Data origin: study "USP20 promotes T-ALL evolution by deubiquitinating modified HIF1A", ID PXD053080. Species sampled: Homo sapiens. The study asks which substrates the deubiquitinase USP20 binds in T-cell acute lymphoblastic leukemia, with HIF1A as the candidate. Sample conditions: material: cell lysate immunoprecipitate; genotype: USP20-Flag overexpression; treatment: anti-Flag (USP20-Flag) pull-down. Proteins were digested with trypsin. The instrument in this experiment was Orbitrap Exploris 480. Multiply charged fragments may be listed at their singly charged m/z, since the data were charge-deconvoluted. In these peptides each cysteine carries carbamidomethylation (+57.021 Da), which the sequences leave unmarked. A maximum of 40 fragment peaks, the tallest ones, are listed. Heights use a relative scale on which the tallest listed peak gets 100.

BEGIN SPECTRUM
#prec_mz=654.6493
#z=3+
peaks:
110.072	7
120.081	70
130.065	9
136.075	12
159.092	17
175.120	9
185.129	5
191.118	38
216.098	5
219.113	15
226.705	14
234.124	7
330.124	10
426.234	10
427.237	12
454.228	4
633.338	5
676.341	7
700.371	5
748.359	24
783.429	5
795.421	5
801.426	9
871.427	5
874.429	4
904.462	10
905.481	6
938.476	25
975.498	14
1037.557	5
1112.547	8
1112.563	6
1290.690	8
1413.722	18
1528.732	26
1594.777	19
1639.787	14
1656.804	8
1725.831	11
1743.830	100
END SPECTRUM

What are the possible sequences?
AFSQDSLTHAVESWLDR - 99%

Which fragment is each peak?
110.072 [H immonium], 120.081 [F immonium], 159.092 [W immonium], 175.120 [y(1)], 191.118 [a(2)], 216.098 [internal SQ], 219.113 [b(2)], 676.341 [y(5)], 904.462 [y(7)], 975.498 [y(8)], 1112.547 [y(9)], 1413.722 [y(12)], 1528.732 [y(13)], 1639.787 [y(14)-NH3], 1656.804 [y(14)], 1725.831 [y(15)-H2O], 1743.830 [y(15)]

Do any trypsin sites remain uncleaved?
It has none.

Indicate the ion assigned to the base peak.
The ion observed at m/z 1743.830 is y(15). It represents the last 15 residues (SQDSLTHAVESWLDR), charge 1+.

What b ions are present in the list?
b2.